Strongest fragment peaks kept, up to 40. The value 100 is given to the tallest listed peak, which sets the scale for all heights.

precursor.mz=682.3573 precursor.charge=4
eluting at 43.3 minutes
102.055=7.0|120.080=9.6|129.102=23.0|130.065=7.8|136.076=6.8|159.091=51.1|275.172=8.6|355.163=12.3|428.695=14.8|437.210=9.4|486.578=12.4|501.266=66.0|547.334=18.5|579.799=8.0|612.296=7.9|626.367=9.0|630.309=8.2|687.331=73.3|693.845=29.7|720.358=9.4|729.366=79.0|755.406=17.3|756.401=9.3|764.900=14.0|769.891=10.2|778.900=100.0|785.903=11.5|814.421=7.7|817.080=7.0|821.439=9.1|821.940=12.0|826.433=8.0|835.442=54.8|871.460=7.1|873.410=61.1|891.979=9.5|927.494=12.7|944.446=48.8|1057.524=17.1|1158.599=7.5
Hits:
#1 VARGELEKGMSPMAVLLAWGEPEQK, 0.99
Modified residues: none | Calculated monoisotopic mass: 2725.3931 Da | Intensity explained: 87% | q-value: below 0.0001 | From protein: Lipoprotein (Amuc_0897, B2UQJ5) | Residues: 47-71 | Organism: Akkermansia muciniphila | Measured neutral mass: 2725.400 Da | Order not fixed by the main ion series: V1-L6, K8-S11, P12-M13, P22-E23, Q24-K25
Labelled peaks:
b15²⁺ 778.900
b14²⁺ 729.366
y6 687.331
y4 501.266
y7 873.410
b16²⁺ 835.442
immonium W 159.091
y8 944.446
b13²⁺ 693.845
y1-H2O 129.102
b7 755.406
y9 1057.524
y7-NH3²⁺ 428.695
b18²⁺ 927.494
b14³⁺ 486.578
internal-PEQ 355.163
b15-H2O²⁺ 769.891
b17²⁺ 891.979
y7²⁺ 437.210
b14-H2O²⁺ 720.358
b6 626.367
y2 275.172
y5 630.309
b16-H2O²⁺ 826.433
b11²⁺ 579.799
y5-H2O 612.296
b11 1158.599
immonium E 102.055

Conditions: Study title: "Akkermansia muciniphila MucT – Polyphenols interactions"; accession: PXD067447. The sample is from Akkermansia muciniphila ATCC BAA-835. Conditions of this sample: strain: MucT (ATCC BAA-835); material: cells; medium: basal medium; treatment: vehicle control; time: 21 h. Peptides were generated by digestion with trypsin. Instrument: Orbitrap Exploris 480 (fragmentation by HCD).